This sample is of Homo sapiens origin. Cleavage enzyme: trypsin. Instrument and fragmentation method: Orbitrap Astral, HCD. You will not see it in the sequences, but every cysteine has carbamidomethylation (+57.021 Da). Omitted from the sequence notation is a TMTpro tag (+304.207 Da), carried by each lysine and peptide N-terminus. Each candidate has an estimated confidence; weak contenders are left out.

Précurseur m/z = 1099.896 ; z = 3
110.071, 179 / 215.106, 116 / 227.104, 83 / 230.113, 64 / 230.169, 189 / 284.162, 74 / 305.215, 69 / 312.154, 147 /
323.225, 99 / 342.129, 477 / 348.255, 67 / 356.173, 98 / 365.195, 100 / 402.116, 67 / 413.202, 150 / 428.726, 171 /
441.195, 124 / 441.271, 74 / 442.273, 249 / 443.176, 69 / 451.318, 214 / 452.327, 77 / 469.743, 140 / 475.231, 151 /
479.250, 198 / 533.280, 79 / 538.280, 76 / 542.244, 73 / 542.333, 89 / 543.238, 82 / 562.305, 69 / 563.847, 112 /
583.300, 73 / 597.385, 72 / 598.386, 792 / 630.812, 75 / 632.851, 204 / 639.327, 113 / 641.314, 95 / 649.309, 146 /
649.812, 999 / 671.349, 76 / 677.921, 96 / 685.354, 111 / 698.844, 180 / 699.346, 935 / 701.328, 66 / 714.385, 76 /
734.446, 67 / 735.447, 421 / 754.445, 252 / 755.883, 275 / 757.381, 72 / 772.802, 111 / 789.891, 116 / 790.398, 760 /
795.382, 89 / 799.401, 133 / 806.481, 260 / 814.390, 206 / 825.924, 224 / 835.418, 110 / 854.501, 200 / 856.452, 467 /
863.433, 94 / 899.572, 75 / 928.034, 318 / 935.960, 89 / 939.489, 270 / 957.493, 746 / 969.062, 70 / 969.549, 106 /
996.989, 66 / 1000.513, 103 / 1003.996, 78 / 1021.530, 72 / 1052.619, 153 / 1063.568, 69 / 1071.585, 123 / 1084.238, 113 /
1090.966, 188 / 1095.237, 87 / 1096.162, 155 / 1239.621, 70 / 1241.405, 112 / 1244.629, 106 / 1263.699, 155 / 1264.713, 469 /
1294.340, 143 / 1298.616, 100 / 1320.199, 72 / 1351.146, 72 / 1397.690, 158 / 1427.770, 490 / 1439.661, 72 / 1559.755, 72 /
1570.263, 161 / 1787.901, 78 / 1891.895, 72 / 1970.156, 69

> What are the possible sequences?
HGEEVTPEDVLSAAMYPDVFAHFK (prob. 0.99)

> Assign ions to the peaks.
110.07 [imm H], 227.10 [internal-PE], 230.11 [internal-SAA], 305.22 [cleaved tag], 312.15 [internal-PDV], 342.13 [internal-PED], 356.17 [internal-FAH], 428.73 [b5++], 441.20 [internal-PEDV], 442.27 [b1], 443.18 [internal-TPED], 451.32 [y1], 479.25 [b6++], 583.30 [b8-H2O++], 598.39 [y2], 632.85 [y8++], 641.31 [internal-PEDVLS], 649.81 [b9++], 699.35 [b10++], 714.39 [y9++], 735.45 [y3], 755.88 [b11++], 757.38 [b4], 790.40 [b12-H2O++], 799.40 [b12++], 806.48 [y4], 825.92 [b13-H2O++], 856.45 [b5], 935.96 [b15++], 939.49 [b6-H2O], 957.49 [b6], 1052.62 [y6], 1264.71 [y8], 1298.62 [b9], 1397.69 [b10], 1427.77 [y9], 1787.90 [y13]

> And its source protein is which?
Pyruvate carboxylase, mitochondrial (PC, P11498), residues 998 to 1021.

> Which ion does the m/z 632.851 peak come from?
The ion observed at m/z 632.851 is y8++. It represents the last 8 residues (PDVFAHFK), charge 2+.